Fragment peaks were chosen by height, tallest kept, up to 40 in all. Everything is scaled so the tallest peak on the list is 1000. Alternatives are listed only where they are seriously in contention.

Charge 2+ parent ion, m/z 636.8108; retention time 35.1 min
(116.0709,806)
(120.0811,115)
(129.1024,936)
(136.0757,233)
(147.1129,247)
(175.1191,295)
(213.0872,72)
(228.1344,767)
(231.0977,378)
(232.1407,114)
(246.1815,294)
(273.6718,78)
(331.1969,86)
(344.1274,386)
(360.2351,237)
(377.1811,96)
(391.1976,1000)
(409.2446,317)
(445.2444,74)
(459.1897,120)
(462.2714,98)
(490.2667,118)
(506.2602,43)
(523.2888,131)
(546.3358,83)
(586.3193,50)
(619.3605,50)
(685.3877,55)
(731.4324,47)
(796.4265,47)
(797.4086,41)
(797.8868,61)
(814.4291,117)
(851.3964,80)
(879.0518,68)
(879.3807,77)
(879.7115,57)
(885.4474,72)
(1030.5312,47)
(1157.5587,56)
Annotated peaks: 116.0709 = y1, 213.0872 = y2-18, 231.0977 = y2, 344.1274 = y3-18, 459.1897 = y4, 586.3193 = b5, 685.3877 = b6, 796.4265 = b7-18, 797.4086 = b7-17, 814.4291 = b7, 1157.5587 = b10
First choice: VKQETVEPMDP (near certain)
Elemental formula: C54H89N13O20S
Monoisotopic mass: 1271.6068 Da
Precursor mass error: +0.2 ppm
Explained intensity: 26%
Protein: PR domain zinc finger protein 1 (Prdm1, Q60636)
Position in protein: 846-856
Taxon: Mus musculus
Neutral mass: 1271.607 Da
Order taken from the database: V1-T5, P8-M9

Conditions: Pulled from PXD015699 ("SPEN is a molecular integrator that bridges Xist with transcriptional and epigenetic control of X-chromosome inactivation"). The material is from Mus musculus. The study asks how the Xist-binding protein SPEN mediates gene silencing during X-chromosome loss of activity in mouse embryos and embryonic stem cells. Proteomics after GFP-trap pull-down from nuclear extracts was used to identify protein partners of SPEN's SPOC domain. Sample details: material: nuclear extract; extract: GFP-trap immunoprecipitate. The proteins were cleaved with trypsin. Acquisition details: instrument Q Exactive HF-X, fragmentation HCD.